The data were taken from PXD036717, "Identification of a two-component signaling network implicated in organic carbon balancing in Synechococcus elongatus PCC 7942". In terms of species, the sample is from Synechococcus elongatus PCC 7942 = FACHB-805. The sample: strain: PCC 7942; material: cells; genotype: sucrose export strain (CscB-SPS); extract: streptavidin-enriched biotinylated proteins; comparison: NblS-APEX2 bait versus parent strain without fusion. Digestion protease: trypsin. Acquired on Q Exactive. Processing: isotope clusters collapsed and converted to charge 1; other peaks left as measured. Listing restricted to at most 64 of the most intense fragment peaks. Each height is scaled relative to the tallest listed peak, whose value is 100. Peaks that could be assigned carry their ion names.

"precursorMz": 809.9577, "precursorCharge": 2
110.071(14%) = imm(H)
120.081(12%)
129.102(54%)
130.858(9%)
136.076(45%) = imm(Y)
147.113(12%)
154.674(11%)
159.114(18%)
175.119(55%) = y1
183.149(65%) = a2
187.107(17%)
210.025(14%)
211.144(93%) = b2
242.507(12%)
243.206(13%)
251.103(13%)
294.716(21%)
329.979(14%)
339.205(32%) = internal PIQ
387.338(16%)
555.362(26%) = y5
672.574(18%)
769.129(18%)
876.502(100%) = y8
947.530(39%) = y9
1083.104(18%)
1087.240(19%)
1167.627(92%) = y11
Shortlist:
- LPIQGYAPSHGPLIR, probability 90%
PTMs: none; Calculated monoisotopic mass: 1617.8991 Da; Precursor error: +1.1 ppm; Explained intensity: 64%; Cleavages seen: 6 of 14; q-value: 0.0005; Neutral mass: 1617.901 Da